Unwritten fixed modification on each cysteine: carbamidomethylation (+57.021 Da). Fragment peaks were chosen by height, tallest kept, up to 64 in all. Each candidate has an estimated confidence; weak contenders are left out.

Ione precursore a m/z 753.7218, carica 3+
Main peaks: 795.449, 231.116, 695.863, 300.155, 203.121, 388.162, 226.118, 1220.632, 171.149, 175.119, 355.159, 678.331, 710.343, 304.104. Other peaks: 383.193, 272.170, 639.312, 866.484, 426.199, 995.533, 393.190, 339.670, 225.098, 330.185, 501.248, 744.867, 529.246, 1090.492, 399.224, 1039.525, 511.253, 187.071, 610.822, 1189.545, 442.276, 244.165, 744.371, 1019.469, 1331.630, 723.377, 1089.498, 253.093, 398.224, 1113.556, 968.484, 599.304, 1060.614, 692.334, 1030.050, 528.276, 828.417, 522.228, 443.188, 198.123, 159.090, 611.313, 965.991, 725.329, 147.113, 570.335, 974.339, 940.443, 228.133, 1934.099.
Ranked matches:
* MVVPGLDGAQAPQEAPQQGLPR - secure, 99%
Modified residues: none | Monoisotopic mass: 2258.1478 Da | Mass error: -1.8 ppm | Intensity explained: 42% | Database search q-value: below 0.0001 | Protein match: Fatty acid synthase (FASN, Q71SP7) | Location: 1163-1184 | Stretches of unproven order: M1-V2, P4-Q10, P12-Q13, P16-Q17, G19-L20
Identified fragments:
- 175.119: y1
- 272.170: y2
- 442.276: y4
- 570.335: y5
- 795.449: y7
- 398.224: y7++
- 866.484: y8
- 995.533: y9
- 1220.632: y11
- 610.822: y11++
- 231.116: b2
- 330.185: b3
- 968.484: b10
- 1039.525: b11
- 203.121: a2
- 355.159: internal-PQE
- 383.193: internal-PGLD
- 426.199: internal-APQE
- 511.253: internal-PGLDGA
Apparently also in the isolation window: DAIVAELDREMSR, 2+, precursor 752.87. Ions: b2 187.071, b3 300.155, y3 393.190, b4 399.224, b6 599.304, y5 678.331

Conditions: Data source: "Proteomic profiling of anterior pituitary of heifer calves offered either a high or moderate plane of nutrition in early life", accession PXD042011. Sampled organism(s): Bos taurus. Experimental condition: material: anterior pituitary; time: 21 weeks of age. The sample was digested using trypsin. Acquired on Q Exactive HF with HCD.